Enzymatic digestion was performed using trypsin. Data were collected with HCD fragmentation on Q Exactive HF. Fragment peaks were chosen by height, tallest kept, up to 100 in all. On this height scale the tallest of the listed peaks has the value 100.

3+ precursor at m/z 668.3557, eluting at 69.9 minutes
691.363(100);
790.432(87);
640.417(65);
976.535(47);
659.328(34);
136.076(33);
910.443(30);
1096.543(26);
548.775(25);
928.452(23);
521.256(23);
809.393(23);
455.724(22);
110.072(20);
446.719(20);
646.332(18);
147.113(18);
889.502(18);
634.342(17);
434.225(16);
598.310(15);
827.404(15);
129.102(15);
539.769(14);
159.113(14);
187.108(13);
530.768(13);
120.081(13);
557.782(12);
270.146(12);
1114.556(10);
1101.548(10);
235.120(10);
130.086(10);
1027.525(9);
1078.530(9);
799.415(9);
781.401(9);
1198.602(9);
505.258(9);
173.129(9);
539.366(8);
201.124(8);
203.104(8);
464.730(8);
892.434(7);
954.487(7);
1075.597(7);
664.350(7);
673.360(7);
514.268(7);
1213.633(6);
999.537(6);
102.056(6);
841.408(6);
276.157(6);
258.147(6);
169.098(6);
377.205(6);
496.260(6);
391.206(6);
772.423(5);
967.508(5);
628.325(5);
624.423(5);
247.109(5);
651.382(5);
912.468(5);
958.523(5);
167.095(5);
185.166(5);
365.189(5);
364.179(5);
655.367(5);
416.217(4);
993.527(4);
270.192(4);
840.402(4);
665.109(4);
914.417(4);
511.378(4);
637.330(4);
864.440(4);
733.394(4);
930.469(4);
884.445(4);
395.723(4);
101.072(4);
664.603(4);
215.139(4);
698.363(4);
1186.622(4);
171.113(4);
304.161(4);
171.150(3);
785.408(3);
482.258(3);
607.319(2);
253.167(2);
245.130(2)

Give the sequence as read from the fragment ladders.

In neutral form, the 3+ precursor at m/z 668.3557 has a mass of 2002.045 Da.

y ions in order from the C-terminus, measured from water plus a proton (19.018):
y1 147.113: +128.095 = K
y2 276.157: +129.044 = E
y3 377.205: +101.048 = T
y4 434.225: +57.020 = G
y5 521.256: +87.031 = S
y6 634.342: +113.086 = L/I
y7 691.363: +57.021 = G
y8 790.432: +99.069 = V
y9 889.502: +99.070 = V
y10 976.535: +87.033 = S
y11 1075.597: +99.062 = V
Interval from the last y ion to the full peptide (MH+): 927.46 = an unresolved gap

Here is the b series, read from the N-terminus and starting from a proton (1.007):
b(n) 664.350: +663.343 = an unresolved gap
b(n) 827.404: +163.054 = Y
b(n) 928.452: +101.048 = T
b(n) 1027.525: +99.073 = V
b(n) 1114.556: +87.031 = S
b(n) 1213.633: +99.077 = V

So far the sequence reads {663.343}YTVSVVGLSGTEK, with masses in place of the unread parts. Any L could be I.

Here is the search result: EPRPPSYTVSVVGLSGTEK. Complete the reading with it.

Gap 663.343 -> EPRPPS (663.334)
The whole peptide comes to 2002.037 Da, against 2002.045 measured.

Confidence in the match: very strong
Fragment annotation:
mz,ion
691.363,y7+
790.432,y8+
976.535,y10+
136.076,immonium Y
910.443,b8-H2O+
1096.543,b10-H2O+
548.775,b10-H2O++
928.452,b8+
521.256,y5+
809.393,b7-H2O+
455.724,b8-H2O++
646.332,b6-H2O+
147.113,y1+
889.502,y9+
634.342,y6+
434.225,y4+
598.310,b11-H2O++
827.404,b7+
129.102,y1-H2O+
159.113,internal VS-CO
187.108,internal VS
557.782,b10++
1114.556,b10+
130.086,y1-NH3+
1027.525,b9+
799.415,a7+
505.258,b9-H2O++
173.129,internal TV-CO
201.124,internal TV
464.730,b8++
1075.597,y11+
664.350,b6+
673.360,y7-H2O+
514.268,b9++
1213.633,b11+
102.056,a1+
276.157,y2+
258.147,y2-H2O+
169.098,internal VS-H2O
377.205,y3+
772.423,y8-H2O+
958.523,y10-H2O+
365.189,b3-H2O+
416.217,y4-H2O+
864.440,b17++
733.394,b14-NH3++
395.723,y8++
698.363,internal PRPPSY
171.113,internal GL
785.408,b15++
607.319,b11++